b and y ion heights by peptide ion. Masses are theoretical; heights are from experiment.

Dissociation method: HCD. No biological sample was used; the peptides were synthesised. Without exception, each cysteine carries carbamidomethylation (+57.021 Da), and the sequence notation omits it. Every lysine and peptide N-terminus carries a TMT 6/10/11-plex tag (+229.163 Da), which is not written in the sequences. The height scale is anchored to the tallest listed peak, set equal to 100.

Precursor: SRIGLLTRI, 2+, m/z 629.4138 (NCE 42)
BEGIN PEAKS
563.867 | 100 b8++
672.440 | 39 y6
473.303 | 25 b2
485.816 | 25 b7++
785.524 | 18 y7
435.292 | 14 b6++
756.493 | 14 b5
317.202 | 11 b1
378.750 | 11 b5++
389.251 | 11 y3
132.102 | 7 y1
288.203 | 7 y2
471.316 | 7 y8++
643.409 | 7 b4
869.577 | 7 b6
322.208 | 4 b4++
END PEAKS

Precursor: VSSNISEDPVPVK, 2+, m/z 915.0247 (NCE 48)
BEGIN PEAKS
376.276 | 100 y1
617.346 | 80 b4
329.239 | 70 b1
572.397 | 70 y3
416.271 | 51 b2
503.303 | 33 b3
475.344 | 13 y2
730.430 | 12 b5
1061.531 | 10 b8
817.462 | 9 b6
671.465 | 3 y4
768.518 | 2 y5
946.504 | 2 b7
END PEAKS

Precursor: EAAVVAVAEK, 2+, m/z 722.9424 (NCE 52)
BEGIN PEAKS
359.213 | 100 b1
501.287 | 98 b3
430.250 | 94 b2
600.355 | 38 b4
376.276 | 19 y1
699.424 | 14 b5
505.318 | 5 y2
576.355 | 5 y3
770.461 | 5 b6
675.424 | 1 y4
746.461 | 1 y5
END PEAKS

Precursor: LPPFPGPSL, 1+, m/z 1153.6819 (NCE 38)
BEGIN PEAKS
470.261 | 100 y5
343.254 | 65 b1
811.435 | 54 y8
316.187 | 39 y3
373.208 | 19 y4
440.307 | 19 b2
617.329 | 12 y6
684.428 | 10 b4
219.134 | 4 y2
714.382 | 4 y7
537.360 | 1 b3
END PEAKS

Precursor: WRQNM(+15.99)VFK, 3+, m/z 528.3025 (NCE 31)
BEGIN PEAKS
376.276 | 100 y1
622.413 | 97 y3
407.730 | 32 b4++
286.679 | 30 b2++
481.247 | 30 b5++
530.782 | 22 b6++
262.176 | 16 y2++
350.708 | 14 b3++
604.316 | 14 b7++
385.228 | 11 y4++
416.250 | 11 b1
584.329 | 11 y7++
769.448 | 11 y4
700.409 | 8 b3
814.452 | 8 b4
1207.624 | 8 b7
1011.549 | 5 y6
442.249 | 3 y5++
END PEAKS

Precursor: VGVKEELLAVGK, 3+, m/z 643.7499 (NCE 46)
BEGIN PEAKS
550.839 | 100 b6++
433.297 | 76 y2
607.381 | 49 b7++
603.403 | 43 y4
532.366 | 38 y3
386.260 | 36 b2
486.318 | 30 b5++
376.276 | 29 y1
663.924 | 29 b8++
329.239 | 28 b1
485.328 | 25 b3
716.487 | 21 y5
829.571 | 11 y6
1100.672 | 11 b6
699.442 | 10 b9++
1213.756 | 8 b7
421.797 | 7 b4++
1087.656 | 6 y8
801.006 | 5 y11++
958.613 | 5 y7
971.629 | 5 b5
842.586 | 4 b4
1326.840 | 4 b8
1397.877 | 3 b9
722.961 | 2 y9++
END PEAKS

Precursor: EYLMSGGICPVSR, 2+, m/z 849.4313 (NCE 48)
BEGIN PEAKS
359.213 | 100 b1
522.276 | 54 b2
175.119 | 39 y1
635.360 | 38 b3
967.476 | 20 b7
458.272 | 18 y4
766.401 | 13 b4
262.151 | 9 y2
910.454 | 9 b6
853.433 | 7 b5
618.303 | 6 y5
932.462 | 4 y9
845.430 | 3 y8
1063.502 | 3 y10
361.219 | 2 y3
731.387 | 2 y6
788.408 | 2 y7
1080.560 | 2 b8
1176.586 | 2 y11
1339.650 | 2 y12
END PEAKS

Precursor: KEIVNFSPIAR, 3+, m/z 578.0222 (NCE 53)
BEGIN PEAKS
358.739 | 100 b2++
175.119 | 59 y1
415.281 | 45 b3++
521.837 | 41 b5++
359.240 | 31 y3
464.815 | 26 b4++
456.293 | 17 y4
294.218 | 15 b1++
246.156 | 11 y2
716.471 | 10 b2
543.325 | 8 y5
587.428 | 7 b1
804.436 | 4 y7
690.393 | 3 y6
829.555 | 3 b3
1042.666 | 3 b5
903.505 | 2 y8
1016.589 | 2 y9
595.371 | 1 b6++
END PEAKS

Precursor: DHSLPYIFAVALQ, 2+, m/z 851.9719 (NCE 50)
BEGIN PEAKS
682.372 | 100 b4
569.288 | 87 b3
345.197 | 52 b1
482.256 | 43 b2
147.076 | 37 y1
942.488 | 13 b6
471.748 | 10 b6++
260.160 | 7 y2
779.425 | 5 b5
1055.572 | 2 b7
528.290 | 1 b7++
END PEAKS

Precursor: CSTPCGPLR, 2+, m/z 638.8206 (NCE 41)
BEGIN PEAKS
175.119 | 100 y1
578.281 | 70 b3
892.385 | 43 b6
699.361 | 33 y6
390.201 | 27 b1
887.440 | 24 y8
477.233 | 22 b2
835.364 | 16 b5
442.277 | 13 y4
385.256 | 9 y3
800.408 | 7 y7
288.203 | 5 y2
602.308 | 5 y5
END PEAKS